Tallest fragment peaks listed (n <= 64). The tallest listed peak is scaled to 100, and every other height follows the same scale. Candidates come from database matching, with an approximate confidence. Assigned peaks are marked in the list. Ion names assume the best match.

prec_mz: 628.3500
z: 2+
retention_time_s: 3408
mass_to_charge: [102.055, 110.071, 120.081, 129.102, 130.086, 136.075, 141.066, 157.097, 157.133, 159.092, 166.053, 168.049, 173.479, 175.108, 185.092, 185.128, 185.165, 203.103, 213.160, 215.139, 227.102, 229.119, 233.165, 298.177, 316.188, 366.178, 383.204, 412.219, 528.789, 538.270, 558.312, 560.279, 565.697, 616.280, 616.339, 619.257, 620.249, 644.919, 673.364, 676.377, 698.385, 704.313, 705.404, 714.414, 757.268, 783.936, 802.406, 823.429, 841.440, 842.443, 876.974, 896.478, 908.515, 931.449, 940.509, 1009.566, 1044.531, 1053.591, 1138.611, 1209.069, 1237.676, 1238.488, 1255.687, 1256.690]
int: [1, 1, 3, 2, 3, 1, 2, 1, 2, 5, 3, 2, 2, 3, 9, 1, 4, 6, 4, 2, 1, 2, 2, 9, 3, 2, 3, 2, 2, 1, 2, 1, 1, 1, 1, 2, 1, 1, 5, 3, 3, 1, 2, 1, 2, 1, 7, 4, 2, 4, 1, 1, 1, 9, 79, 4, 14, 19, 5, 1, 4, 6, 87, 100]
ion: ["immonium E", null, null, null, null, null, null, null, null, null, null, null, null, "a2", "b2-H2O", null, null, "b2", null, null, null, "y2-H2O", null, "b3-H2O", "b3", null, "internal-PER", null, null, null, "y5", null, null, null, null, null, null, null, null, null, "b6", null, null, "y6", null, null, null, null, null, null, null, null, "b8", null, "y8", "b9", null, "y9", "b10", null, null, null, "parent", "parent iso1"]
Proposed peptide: TTLPERPLTEV
Estimated probability: 99%
Other possibilities: none in contention
Modified residues: none | Molecular formula: C55H94N14O19 | Backbone bonds with an ion: 7 of 10 | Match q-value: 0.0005 | Protein match: Serine/threonine-protein phosphatase 1 regulatory subunit 10 (PPP1R10, Q96QC0) | Position in protein: 168-178 | Taxon: Homo sapiens | Order taken from the database: P4-E5, P7-L8
Probable co-eluting peptide: VLLEEGEAQRL (2+, m/z 628.85): 213.160 b2; 616.339 y5; 673.364 y6; 802.406 y7; 931.449 y8; 1044.531 y9

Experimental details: Organism of origin: Homo sapiens. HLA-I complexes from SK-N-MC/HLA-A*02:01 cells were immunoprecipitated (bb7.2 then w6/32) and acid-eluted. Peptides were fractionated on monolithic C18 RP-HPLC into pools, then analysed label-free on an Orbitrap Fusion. The peptides under study were measured in the absence of a protease digestion step. Instrument = Orbitrap Fusion.